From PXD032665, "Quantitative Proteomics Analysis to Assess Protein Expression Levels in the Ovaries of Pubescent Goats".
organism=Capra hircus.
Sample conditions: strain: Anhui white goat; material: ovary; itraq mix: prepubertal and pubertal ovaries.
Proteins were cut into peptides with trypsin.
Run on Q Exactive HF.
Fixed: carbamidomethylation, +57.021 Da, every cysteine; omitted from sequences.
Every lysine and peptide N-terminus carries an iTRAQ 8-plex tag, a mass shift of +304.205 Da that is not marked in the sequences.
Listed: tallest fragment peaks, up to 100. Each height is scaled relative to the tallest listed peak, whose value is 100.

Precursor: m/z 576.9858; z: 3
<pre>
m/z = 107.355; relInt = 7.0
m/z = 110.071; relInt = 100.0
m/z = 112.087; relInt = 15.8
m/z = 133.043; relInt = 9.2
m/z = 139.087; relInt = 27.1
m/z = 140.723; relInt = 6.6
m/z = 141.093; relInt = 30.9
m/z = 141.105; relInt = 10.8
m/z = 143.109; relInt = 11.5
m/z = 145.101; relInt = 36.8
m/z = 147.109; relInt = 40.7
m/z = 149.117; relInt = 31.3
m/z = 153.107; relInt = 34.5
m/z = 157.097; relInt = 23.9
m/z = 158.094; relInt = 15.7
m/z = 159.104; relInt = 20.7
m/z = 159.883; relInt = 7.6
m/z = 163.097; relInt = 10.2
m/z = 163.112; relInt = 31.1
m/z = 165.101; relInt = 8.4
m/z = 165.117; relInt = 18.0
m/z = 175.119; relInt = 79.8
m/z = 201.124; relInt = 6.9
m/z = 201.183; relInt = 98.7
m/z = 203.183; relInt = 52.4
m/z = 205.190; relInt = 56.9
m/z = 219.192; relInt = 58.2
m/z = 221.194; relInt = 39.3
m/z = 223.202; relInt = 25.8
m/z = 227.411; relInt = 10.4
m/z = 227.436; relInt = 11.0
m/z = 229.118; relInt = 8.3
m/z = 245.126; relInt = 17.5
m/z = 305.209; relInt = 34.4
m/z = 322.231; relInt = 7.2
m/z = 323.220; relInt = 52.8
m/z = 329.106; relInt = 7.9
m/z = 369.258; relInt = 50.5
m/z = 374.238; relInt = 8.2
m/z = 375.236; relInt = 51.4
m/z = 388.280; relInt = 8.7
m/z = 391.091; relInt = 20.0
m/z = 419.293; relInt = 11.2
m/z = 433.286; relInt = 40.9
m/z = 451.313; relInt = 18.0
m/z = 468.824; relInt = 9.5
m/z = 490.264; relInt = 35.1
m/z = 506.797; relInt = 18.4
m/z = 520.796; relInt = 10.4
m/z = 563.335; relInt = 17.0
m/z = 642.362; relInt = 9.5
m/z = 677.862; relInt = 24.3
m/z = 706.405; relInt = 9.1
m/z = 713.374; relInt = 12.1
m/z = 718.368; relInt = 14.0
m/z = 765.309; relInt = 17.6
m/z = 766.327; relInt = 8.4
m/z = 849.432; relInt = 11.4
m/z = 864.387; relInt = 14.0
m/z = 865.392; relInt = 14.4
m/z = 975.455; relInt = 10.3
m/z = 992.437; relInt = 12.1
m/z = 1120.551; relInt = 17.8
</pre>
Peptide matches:
1) KQVCDDISR, probability 99%
Mods: only the fixed ones | Molecular formula: C58[13C]14H125N21[15N]2O23S | Monoisotopic mass: 1727.9450 Da | Intensity explained: 29% | Bonds covered: 6 of 8 | Precursor neutral mass: 1727.936 Da
Ions assigned: immonium R-NH3 (112.087); immonium C(cam) (133.043); y1-NH3 (158.094); y1 (175.119); y2-NH3 (245.126); cleaved tag (305.209); b1++ (369.258); y3 (375.236); int. CDD (391.091); b2++ (433.286); y4 (490.264); b6++ (677.862); y6 (765.309); y7 (864.387); y7 isotope (865.392); y8 (992.437)